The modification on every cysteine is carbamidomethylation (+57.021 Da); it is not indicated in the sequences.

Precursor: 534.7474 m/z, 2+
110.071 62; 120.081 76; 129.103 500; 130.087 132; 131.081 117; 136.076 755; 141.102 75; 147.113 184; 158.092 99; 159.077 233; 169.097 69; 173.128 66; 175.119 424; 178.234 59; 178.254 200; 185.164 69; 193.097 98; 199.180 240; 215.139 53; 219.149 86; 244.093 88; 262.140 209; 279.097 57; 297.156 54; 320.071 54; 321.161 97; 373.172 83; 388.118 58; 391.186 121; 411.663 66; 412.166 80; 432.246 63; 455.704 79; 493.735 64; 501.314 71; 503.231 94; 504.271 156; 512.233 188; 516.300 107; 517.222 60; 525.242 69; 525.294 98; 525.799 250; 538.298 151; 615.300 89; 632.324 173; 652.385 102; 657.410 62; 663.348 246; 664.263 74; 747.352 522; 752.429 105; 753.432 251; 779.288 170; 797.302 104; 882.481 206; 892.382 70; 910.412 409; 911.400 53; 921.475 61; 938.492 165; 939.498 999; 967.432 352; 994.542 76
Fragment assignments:
129.103 y1-H2O+
130.087 y1-NH3+
131.081 a2+
136.076 Imm-Y
147.113 y1+
159.077 b2+
262.140 y2+
373.172 y3-H2O+
391.186 y3+
455.704 y7++
504.271 y4+
615.300 y5-NH3+
632.324 y5+
747.352 y6+
910.412 y7+
967.432 y8+
Likeliest peptide: TGYDQLEDK (confidence 99%)
Precursor mass error: +2.9 ppm
Backbone bonds with an ion: 8 of 8

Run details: Sample: Moorella thermoacetica ATCC 39073. Enzymatic digestion was performed using trypsin. Instrument = Orbitrap Fusion Lumos; fragmentation = HCD.